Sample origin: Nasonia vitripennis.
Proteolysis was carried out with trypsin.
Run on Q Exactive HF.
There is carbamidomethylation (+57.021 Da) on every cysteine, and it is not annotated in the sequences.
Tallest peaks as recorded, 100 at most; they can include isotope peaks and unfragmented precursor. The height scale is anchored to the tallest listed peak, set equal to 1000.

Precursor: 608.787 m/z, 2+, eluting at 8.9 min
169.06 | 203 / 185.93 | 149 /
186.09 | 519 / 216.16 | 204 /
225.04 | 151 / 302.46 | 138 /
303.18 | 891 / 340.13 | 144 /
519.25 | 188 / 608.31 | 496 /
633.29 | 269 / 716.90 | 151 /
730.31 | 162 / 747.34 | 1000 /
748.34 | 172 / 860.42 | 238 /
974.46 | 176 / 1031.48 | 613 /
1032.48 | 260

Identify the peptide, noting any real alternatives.
#1 GQGNINNTDQR, probability 99%

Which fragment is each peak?
m/z 169.06: b2-17
m/z 186.09: b2
m/z 303.18: y2
m/z 340.13: b4-17
m/z 519.25: y4
m/z 633.29: y5
m/z 730.31: y6-17
m/z 747.34: y6
m/z 860.42: y7
m/z 974.46: y8
m/z 1031.48: y9
m/z 1032.48: y9+i